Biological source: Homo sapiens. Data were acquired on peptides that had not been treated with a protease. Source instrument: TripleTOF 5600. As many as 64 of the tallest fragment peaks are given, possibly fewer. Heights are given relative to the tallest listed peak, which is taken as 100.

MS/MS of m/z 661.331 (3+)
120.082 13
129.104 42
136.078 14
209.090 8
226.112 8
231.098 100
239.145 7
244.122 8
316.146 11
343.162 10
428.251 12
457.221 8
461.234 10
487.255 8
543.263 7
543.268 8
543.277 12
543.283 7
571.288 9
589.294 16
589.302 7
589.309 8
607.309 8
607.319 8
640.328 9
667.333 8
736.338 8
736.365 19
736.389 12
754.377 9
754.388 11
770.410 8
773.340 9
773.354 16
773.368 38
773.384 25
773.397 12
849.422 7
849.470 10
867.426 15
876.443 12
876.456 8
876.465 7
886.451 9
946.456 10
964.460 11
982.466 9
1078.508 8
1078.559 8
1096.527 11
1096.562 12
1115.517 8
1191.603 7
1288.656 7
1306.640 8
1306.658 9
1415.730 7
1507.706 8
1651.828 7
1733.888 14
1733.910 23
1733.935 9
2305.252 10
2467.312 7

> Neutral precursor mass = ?
Computed: 1980.971 Da. Method: (m/z − 1.00728) × 3.

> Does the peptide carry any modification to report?
The answer is no.

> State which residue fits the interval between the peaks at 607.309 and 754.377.
A difference of 147.068 is observed; it matches phenylalanine (F), residue mass 147.068.

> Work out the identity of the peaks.
231.098  y2
773.368  y7
886.451  y8
1115.517  y10
316.146  b3
607.309  b5
754.377  b6
1096.527  b9
876.443  b15++
640.328  y6-H2O
589.302  b5-H2O
736.365  b6-H2O
964.460  b8-H2O
1078.508  b9-H2O
1191.603  b10-H2O
1306.640  b11-H2O
1733.888  b15-H2O
867.426  b15-H2O++
343.162  LDN internal
428.251  KLGE internal
120.082  imm(F)
136.078  imm(Y)

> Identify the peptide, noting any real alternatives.
ESVKYFLDNLDKLGEPD [very strong]

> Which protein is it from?
Guanine nucleotide-binding protein subunit alpha-13 (GNA13, Q14344), residues 172 to 188.

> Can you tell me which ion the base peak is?
m/z 231.098, ion y2, the last 2 residues (PD), charge 1+.

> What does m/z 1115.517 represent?
m/z 1115.517 represents y10, namely the last 10 residues (DNLDKLGEPD), charge 1+.

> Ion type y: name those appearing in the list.
y2, y7, y8 and y10.